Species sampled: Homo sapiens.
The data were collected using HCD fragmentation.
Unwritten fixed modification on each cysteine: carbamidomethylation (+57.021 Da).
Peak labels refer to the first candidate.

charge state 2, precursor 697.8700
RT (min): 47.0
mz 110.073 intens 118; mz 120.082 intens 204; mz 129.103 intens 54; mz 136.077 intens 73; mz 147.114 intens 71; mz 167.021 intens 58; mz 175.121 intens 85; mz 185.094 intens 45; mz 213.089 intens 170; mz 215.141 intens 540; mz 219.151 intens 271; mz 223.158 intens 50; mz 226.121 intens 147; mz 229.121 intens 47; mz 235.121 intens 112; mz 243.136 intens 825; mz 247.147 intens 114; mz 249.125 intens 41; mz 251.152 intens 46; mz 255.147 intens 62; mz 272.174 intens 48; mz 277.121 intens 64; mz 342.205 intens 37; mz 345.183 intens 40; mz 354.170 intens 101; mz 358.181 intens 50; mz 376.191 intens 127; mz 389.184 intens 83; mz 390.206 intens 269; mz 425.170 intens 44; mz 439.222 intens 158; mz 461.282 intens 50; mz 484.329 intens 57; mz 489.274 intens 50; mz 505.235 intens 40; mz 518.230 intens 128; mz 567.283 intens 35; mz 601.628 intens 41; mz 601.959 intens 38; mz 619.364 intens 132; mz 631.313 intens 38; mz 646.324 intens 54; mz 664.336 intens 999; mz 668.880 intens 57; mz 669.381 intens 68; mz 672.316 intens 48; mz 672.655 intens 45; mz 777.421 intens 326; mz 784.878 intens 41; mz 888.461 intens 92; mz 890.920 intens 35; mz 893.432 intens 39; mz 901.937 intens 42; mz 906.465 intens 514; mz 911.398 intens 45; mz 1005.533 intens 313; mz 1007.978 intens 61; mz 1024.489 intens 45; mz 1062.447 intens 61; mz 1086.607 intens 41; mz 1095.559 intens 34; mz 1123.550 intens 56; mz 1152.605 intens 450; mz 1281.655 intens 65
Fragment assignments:
ion	m/z
y5	664.336
b2	243.136
a2	215.141
y7	906.465
y9	1152.605
y6	777.421
y8	1005.533
internal-FV-CO	219.151
b3	390.206
imm F	120.082
y3	439.222
internal-PQ	226.121
internal-PQYE	518.230
internal-EFV	376.191
internal-FV	247.147
y7-H2O	888.461
internal-PQY	389.184
imm Y	136.077
y1	147.114
y10	1281.655
internal-EF	277.121
y1-H2O	129.103
y5-H2O	646.324
b4	489.274
internal-EFV-H2O	358.181
a4	461.282
internal-VE	229.121
internal-EF-CO	249.125
internal-EFVE	505.235
internal-VEL	342.205
y4	567.283
Suggested sequence: IEFVELPQYEK (confident)
Modified residues: none
Error: +9.0 ppm
Share of listed intensity explained: 76%
Protein: Stromal interaction molecule 2 (STIM2, Q9P246)
Position in protein: 146-156
Order taken from the database: Y9-E10